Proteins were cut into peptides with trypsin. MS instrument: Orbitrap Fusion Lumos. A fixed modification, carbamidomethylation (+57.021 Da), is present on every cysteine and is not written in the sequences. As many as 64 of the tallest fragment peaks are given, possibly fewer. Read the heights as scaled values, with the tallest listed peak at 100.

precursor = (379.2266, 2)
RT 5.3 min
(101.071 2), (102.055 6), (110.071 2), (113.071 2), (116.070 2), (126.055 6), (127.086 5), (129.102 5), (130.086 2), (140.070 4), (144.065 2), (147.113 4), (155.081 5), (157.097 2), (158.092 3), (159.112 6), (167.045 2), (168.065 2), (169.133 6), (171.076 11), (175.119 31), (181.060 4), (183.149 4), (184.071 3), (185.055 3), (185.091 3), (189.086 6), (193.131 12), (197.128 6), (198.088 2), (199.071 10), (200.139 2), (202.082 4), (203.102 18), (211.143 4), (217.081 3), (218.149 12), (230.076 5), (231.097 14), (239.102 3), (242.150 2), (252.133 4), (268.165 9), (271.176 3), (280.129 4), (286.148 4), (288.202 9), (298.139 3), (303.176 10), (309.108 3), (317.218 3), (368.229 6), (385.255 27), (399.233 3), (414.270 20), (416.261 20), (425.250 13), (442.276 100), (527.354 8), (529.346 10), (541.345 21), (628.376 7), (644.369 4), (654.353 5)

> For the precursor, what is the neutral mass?
756.439 Da, where the mass equals 2 times (m/z − 1.00728).

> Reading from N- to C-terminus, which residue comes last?
Residue: lysine (K).

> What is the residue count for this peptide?
7 residues long.

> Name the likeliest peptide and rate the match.
1. TEIPVAK	99%

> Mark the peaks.
y1 at 147.11; y2 at 218.15; y3 at 317.22; y4 at 414.27; y5 at 527.35; b2 at 231.10; y1-H2O at 129.10; y1-NH3 at 130.09; y2-H2O at 200.14; a2 at 203.10; Imm-E at 102.06

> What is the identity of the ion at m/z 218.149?
You are looking at y2 at m/z 218.149, which corresponds to the last 2 residues (AK), charge 1+.